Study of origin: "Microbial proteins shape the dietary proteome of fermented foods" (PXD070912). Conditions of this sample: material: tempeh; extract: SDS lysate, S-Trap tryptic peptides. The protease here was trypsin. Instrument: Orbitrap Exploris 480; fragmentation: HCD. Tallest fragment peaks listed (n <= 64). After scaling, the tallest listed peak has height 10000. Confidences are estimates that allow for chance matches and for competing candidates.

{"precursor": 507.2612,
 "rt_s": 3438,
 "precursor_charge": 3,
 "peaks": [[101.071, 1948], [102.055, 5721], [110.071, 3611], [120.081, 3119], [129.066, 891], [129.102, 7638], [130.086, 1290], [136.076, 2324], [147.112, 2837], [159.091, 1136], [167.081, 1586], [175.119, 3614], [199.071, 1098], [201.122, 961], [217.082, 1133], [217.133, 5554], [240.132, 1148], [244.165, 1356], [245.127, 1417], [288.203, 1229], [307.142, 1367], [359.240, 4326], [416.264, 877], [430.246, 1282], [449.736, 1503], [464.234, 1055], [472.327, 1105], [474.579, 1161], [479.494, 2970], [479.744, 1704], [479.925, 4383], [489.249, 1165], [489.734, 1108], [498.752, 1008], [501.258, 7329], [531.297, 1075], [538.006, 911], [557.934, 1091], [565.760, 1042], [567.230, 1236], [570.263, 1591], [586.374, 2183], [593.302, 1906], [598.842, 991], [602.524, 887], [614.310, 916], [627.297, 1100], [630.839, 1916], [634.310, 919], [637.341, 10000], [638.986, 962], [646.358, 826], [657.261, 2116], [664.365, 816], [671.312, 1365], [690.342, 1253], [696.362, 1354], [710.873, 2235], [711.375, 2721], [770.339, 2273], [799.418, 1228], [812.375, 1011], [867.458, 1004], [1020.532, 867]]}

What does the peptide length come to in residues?
Peptide length = 12 residues.

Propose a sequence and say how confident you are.
QMERELM(ox)NLAIR
ID confidence: near certain, 99%

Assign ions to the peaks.
y1: 175.119
y2: 288.203
y3: 359.240
y4: 472.327
y10²⁺: 630.839
y11²⁺: 696.362
y10-CH4SO²⁺: 598.842
y11-CH4SO²⁺: 664.365
b5-NH3: 657.261
a1: 101.071
parent-H2O³⁺: 501.258
imm(E): 102.055

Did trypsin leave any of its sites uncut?
1 found, after R4.